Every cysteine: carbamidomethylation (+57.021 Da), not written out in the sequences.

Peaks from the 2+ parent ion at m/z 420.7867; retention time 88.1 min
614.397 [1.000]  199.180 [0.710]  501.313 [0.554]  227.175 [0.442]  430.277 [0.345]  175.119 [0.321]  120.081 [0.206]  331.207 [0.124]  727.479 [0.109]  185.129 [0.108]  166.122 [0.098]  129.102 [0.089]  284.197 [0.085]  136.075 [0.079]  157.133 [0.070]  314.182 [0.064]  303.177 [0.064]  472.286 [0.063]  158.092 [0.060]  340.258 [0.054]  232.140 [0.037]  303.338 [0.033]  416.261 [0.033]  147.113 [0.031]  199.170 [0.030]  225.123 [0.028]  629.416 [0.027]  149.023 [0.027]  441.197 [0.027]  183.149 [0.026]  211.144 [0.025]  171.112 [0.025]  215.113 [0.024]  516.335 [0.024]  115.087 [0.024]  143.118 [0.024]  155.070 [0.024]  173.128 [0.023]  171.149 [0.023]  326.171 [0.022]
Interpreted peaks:
| m/z | ion |
|---|---|
| 175.12 | y1 +R |
| 232.14 | y2 +G |
| 331.21 | y3 +V |
| 430.28 | y4 +V |
| 501.31 | y5 +A |
| 614.40 | y6 +L |
| 727.48 | y7 +L |
| 227.18 | b2 +LL |
| 340.26 | b3 +L |
| 158.09 | y1-NH3 |
| 215.11 | y2-NH3 |
| 314.18 | y3-NH3 |
| 199.18 | a2 |
| 143.12 | int AV-CO |
| 157.13 | int LA-CO |
| 171.11 | int AV |
| 185.13 | int LA |
| 284.20 | int LAV |
ID: LLLAVVGR
Conf.: 99%
Modified residues: none
Formula: C39H73N11O9
Matched intensity: 80%
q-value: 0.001
Measured neutral mass: 839.559 Da
Residues whose order the peaks leave open: none

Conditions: The peptides result from digestion with trypsin. Instrument: Q Exactive HF.